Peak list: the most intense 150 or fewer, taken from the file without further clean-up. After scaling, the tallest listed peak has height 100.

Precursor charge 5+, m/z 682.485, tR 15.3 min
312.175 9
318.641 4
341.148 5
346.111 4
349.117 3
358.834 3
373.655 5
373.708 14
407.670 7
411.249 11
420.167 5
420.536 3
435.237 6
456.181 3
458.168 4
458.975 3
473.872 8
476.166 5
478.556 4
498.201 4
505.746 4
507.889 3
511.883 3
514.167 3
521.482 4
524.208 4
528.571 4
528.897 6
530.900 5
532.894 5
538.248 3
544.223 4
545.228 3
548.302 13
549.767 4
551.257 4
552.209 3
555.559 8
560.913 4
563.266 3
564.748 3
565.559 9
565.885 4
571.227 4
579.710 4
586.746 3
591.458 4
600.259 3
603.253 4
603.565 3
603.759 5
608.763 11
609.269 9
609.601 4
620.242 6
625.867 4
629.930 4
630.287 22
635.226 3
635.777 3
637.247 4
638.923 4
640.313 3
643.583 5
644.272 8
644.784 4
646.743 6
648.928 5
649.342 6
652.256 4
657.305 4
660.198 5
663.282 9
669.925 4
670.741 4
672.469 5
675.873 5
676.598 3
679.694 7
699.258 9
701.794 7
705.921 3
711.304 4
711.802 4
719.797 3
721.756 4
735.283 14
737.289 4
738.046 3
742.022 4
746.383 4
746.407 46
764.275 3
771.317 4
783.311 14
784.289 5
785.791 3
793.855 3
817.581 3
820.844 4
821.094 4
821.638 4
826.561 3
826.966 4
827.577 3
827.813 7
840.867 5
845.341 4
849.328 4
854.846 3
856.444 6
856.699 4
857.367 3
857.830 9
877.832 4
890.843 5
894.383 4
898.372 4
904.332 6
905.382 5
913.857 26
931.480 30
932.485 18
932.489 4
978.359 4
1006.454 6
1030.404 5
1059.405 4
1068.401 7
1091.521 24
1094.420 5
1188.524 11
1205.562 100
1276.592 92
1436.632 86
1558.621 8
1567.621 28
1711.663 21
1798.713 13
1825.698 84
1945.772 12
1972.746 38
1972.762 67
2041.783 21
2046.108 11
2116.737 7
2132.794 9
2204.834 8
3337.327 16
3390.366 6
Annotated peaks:
m/z 312.175: y2
m/z 341.148: b8++
m/z 349.117: internal-TC[Carbamidomethyl]S
m/z 373.708: y6++
m/z 411.249: y3
m/z 435.237: internal-PTHV
m/z 528.571: y13+++
m/z 548.302: y4
m/z 552.209: b17+++
m/z 571.227: b18+++
m/z 630.287: y11-NH3++
m/z 649.342: y5
m/z 663.282: b8-H2O
m/z 699.258: b14++
m/z 735.283: b22+++
m/z 746.407: y6
m/z 827.813: b17++
m/z 840.867: y14-NH3++
m/z 856.444: y7-H2O
m/z 856.699: y23+++
m/z 904.332: b19-H2O++
m/z 931.480: y8
m/z 932.485: y8 M+1
m/z 932.489: y8 M+1
m/z 978.359: b20-NH3++
m/z 1006.454: y18++
m/z 1091.521: y9
m/z 1188.524: y10-NH3
m/z 1205.562: y10
m/z 1276.592: y11
m/z 1436.632: y12
m/z 1567.621: b16
m/z 1711.663: b18
m/z 1825.698: b19
m/z 1972.762: b20
m/z 2132.794: b21
m/z 3337.327: y31
Ranking: {"AGAAHDGTC[Carbamidomethyl]SDC[Carbamidomethyl]GHAVSGNFC[Carbamidomethyl]ANC[Carbamidomethyl]GQPTHVHR": 0.99}
Modified residues: carbamidomethylation on C9, carbamidomethylation on C12, carbamidomethylation on C21 and carbamidomethylation on C24 | Monoisotopic mass: 3407.3785 Da | Intensity explained: 57% | Bonds covered: 18 of 31 | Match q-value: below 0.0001 | Source protein: Zinc ribbon domain protein (CCNA_02211, A0A0H3CA43) | Protein positions: 27-58 | Order not fixed by the main ion series: G2-T8, S10-H14, A15-V16, G25-Q26, H31-R32

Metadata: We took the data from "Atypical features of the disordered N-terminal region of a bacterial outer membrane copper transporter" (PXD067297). Organism(s): Caulobacter vibrioides NA1000. Sample details: strain: NA1000; medium: PYE. Proteolytic enzyme: trypsin. What were the spectra measured on? timsTOF Pro.